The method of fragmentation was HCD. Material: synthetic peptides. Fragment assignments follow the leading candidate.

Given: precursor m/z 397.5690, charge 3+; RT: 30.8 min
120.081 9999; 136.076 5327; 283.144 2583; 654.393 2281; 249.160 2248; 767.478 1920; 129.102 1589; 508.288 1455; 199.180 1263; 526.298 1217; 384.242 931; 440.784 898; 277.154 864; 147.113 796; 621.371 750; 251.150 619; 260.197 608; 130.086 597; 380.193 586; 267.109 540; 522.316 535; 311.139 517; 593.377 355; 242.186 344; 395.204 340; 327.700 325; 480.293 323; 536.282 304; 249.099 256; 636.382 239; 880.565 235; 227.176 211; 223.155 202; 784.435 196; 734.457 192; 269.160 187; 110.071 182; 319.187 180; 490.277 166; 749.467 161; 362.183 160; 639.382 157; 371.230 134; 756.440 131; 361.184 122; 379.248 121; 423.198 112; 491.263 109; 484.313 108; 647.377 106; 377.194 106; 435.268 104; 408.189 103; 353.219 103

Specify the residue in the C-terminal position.
That is lysine (K).

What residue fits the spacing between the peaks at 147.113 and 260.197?
Observed difference: 113.084. Matching residue: leucine or isoleucine (L/I). Residue mass: 113.084.

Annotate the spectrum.
120.081: imm F; 136.076: imm Y; 283.144: a2; 654.393: y5; 249.160: internal YL-CO; 767.478: y6; 129.102: y1-H2O; 508.288: y4-H2O; 199.180: internal LL-CO; 526.298: y4; 384.242: y6²⁺; 440.784: y7²⁺; 277.154: internal YL; 147.113: y1; 251.150: internal HL; 260.197: y2; 130.086: y1-NH3; 380.193: internal EHL; 267.109: internal EH; 522.316: y8²⁺; 311.139: b2; 242.186: y2-H2O; 395.204: internal KEH; 327.700: y5²⁺; 249.099: internal EH-H2O; 636.382: y5-H2O; 880.565: y7; 227.176: internal LL; 223.155: internal HL-CO; 110.071: imm H; 319.187: y5-NH3²⁺; 749.467: y6-H2O; 362.183: internal EHL-H2O; 371.230: internal LKE; 379.248: y3-H2O; 484.313: internal LLKE; 377.194: internal KEH-H2O; 353.219: internal LKE-H2O

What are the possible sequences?
FYLLKEHLK, 99%

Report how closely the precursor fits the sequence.
The calculated m/z is 397.5693, so the error is -0.6 ppm.